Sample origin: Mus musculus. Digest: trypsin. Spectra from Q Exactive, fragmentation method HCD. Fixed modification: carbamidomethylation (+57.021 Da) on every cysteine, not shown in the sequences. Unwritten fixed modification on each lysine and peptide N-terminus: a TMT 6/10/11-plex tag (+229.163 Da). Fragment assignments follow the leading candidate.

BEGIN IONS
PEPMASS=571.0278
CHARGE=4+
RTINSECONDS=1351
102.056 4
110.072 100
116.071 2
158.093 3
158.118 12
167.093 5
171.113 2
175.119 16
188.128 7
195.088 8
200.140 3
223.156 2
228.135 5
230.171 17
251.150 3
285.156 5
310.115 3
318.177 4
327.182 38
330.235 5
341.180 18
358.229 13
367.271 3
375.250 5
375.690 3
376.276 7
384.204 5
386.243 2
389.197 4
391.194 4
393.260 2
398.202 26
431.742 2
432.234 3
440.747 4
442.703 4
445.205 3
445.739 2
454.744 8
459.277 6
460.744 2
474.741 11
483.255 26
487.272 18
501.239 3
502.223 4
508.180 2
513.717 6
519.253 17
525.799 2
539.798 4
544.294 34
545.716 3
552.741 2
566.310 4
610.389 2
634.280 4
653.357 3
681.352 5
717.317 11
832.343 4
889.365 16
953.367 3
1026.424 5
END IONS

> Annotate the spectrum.
175.119 [y1 +R], 391.194 [y3 +SE], 519.253 [y4 +Q], 634.280 [y5 +D], 953.367 [y8 +GDM(ox)], 545.716 [y9(2+) +H], 358.229 [b1 +Q], 487.272 [b2 +E], 544.294 [b3 +G], 681.352 [b4 +H], 341.180 [b4(2+)], 398.202 [b5(2+) +N], 454.744 [b6(2+) +L], 483.255 [b7(2+) +G], 539.798 [b8(2+) +L], 158.093 [y1-NH3], 501.239 [y4-H2O], 502.223 [y4-NH3], 717.317 [y6-CH4SO], 832.343 [y7-CH4SO], 889.365 [y8-CH4SO], 1026.424 [y9-CH4SO], 513.717 [y9-CH4SO(2+)], 389.197 [b5-H2O(2+)], 445.739 [b6-H2O(2+)], 474.741 [b7-NH3(2+)], 330.235 [a1], 459.277 [a2], 653.357 [a4], 167.093 [int(GH-CO)], 171.113 [int(LG)], 195.088 [int(GH)], 200.140 [int(NL-CO)], 223.156 [int(LH-CO)], 228.135 [int(NL)], 251.150 [int(LH)], 285.156 [int(NLG)], 310.115 [int(HGD)], 102.056 [E immonium], 110.072 [H immonium], 230.171 [tag ion]

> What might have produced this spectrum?
QEGHNLGLLHGDM(ox)DQSER
Match probability: 0.99

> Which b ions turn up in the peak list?
b1, b2, b3, b4, b5, b6, b7 and b8.

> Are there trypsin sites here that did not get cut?
No.